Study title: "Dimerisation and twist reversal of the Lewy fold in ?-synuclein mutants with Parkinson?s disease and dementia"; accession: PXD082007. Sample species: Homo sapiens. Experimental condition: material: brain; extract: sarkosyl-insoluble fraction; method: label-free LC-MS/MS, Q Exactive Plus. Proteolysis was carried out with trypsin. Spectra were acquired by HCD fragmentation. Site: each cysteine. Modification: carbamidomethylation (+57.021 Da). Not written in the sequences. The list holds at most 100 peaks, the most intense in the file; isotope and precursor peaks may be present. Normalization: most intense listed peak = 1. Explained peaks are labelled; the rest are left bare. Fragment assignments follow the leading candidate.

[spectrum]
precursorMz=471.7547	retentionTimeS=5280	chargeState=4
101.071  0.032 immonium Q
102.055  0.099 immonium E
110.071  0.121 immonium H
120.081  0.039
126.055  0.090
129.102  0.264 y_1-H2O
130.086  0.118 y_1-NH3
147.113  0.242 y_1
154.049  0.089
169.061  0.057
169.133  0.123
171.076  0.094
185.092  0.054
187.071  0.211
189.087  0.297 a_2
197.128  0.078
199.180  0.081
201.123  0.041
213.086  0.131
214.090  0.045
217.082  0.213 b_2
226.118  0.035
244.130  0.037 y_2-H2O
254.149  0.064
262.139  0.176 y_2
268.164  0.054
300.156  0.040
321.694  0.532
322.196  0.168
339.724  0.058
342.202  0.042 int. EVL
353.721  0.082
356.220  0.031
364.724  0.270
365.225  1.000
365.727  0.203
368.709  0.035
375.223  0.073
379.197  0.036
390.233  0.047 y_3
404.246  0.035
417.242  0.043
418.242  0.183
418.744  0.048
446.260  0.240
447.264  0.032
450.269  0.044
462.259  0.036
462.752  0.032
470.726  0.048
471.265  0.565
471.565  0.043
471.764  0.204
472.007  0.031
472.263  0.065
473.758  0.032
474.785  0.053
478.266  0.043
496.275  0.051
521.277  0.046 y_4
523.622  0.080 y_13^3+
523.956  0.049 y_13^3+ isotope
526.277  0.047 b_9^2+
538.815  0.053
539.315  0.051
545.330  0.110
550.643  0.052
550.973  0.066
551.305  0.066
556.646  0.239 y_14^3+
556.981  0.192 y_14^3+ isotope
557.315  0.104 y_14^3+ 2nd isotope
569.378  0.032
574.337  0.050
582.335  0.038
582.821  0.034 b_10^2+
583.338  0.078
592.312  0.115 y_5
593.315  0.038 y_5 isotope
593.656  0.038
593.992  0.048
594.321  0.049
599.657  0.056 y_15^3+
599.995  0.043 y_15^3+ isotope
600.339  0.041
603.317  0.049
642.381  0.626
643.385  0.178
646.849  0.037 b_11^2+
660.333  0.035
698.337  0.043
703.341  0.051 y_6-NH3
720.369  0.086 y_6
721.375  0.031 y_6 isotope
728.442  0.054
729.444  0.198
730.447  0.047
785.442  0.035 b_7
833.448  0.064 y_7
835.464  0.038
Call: SEVLRVTHELQAMKDK, 99%
Modifications: none | Formula: C80H138N24O26S | Mass error: -2.0 ppm | Matched intensity: 28% | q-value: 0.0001 | Protein match: 26S proteasome regulatory subunit 6A (PSMC3, P17980) | Position in protein: 57-72 | Measured neutral mass: 1882.990 Da | Stretches of unproven order: L4-T7, H8-E9
Probable second peptide in the scan: EGLPVALDK [z=2] - 187.071 [b_2], 300.156 [b_3], 375.223 [y_3], 446.260 [y_4], 496.275 [b_5], 545.330 [y_5], 642.381 [y_6]